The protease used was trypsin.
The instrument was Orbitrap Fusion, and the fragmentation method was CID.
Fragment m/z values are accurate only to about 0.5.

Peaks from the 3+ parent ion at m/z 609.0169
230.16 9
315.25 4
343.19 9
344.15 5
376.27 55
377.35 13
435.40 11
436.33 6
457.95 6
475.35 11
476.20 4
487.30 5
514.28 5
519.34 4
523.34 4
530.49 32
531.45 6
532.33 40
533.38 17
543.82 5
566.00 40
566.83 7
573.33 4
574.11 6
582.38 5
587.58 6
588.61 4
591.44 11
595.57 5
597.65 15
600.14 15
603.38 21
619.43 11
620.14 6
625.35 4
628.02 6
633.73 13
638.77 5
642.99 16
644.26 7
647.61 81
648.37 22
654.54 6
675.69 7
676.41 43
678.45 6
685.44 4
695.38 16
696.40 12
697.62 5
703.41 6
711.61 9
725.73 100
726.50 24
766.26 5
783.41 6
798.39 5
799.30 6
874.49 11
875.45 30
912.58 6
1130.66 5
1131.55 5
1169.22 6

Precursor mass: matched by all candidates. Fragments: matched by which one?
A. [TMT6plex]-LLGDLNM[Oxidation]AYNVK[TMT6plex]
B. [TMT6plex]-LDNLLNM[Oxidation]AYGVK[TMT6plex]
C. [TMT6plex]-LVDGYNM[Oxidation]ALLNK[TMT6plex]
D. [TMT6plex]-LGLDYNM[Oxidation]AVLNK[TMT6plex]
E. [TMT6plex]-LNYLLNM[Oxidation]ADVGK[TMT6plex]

Best fit: B
The b and y ions that match come to 5 for A, 12 for B, 3 for C, 4 for D and 6 for E.

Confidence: 99%
What each peak is:
m/z 725.73: b11^2+
m/z 647.61: b9^2+
m/z 376.27: y1
m/z 532.33: y3
m/z 566.00: b8^2+
m/z 530.49: b7^2+
m/z 603.38: p-H2O^3+
m/z 533.38: y3 M+1
m/z 695.38: y4
m/z 377.35: y1 M+1
m/z 475.35: y2
m/z 343.19: b1
m/z 678.45: y4-NH3
m/z 912.58: b6
m/z 798.39: b5
m/z 1130.66: b8
m/z 315.25: a1
m/z 685.44: b4
m/z 476.20: y2 M+1